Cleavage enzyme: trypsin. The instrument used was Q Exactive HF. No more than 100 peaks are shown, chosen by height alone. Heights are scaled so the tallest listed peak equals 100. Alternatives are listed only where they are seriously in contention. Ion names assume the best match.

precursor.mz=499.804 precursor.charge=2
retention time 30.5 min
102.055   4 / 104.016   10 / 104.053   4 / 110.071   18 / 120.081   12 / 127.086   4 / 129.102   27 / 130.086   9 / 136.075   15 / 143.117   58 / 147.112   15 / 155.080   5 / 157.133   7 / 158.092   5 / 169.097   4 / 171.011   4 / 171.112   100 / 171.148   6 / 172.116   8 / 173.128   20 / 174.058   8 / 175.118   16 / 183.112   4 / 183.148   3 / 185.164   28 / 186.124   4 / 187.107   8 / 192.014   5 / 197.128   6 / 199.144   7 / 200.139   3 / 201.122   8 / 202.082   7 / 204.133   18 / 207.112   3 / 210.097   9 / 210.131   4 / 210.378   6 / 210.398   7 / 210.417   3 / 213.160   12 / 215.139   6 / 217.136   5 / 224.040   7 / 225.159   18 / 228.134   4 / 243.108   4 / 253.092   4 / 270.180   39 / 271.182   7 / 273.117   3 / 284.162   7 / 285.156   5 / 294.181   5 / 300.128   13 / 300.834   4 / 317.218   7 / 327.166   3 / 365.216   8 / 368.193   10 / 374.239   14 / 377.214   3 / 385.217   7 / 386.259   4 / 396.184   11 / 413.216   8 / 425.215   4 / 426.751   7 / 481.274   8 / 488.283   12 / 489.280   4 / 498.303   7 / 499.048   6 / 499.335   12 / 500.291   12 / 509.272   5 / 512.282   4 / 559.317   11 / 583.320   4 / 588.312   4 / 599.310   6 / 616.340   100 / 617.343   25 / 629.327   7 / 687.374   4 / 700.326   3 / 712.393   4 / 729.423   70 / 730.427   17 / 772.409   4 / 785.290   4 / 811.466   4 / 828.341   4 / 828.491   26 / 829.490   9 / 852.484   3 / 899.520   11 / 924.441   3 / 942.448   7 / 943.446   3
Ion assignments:
| m/z | ion |
|---|---|
| 147.11 | y1 +K |
| 204.13 | y2 +G |
| 317.22 | y3 +I |
| 374.24 | y4 +G |
| 488.28 | y5 +N |
| 559.32 | y6 +A |
| 616.34 | y7 +G |
| 729.42 | y8 +L |
| 365.22 | y8^2+ |
| 828.49 | y9 +V |
| 899.52 | y10 +A |
| 171.11 | b2 +VA |
| 270.18 | b3 +V |
| 852.48 | b10 |
| 129.10 | y1-H2O |
| 130.09 | y1-NH3 |
| 186.12 | y2-H2O |
| 187.11 | y2-NH3 |
| 599.31 | y7-NH3 |
| 712.39 | y8-NH3 |
| 811.47 | y9-NH3 |
| 143.12 | a2 |
| 185.16 | int VL-CO |
| 213.16 | int VL |
| 228.13 | int GIG |
| 243.11 | int GAN |
| 285.16 | int NGI |
| 300.13 | int GANG |
| 172.12 | b2 isotope |
| 271.18 | b3 isotope |
| 617.34 | y7 isotope |
| 730.43 | y8 isotope |
| 829.49 | y9 isotope |
First choice: VAVLGANGIGK 0.99
Modifications: none
Elemental formula: C44H79N13O13
Share of listed intensity explained: 61%
Cleavages seen: 10 of 10
Residues the ladder does not order: none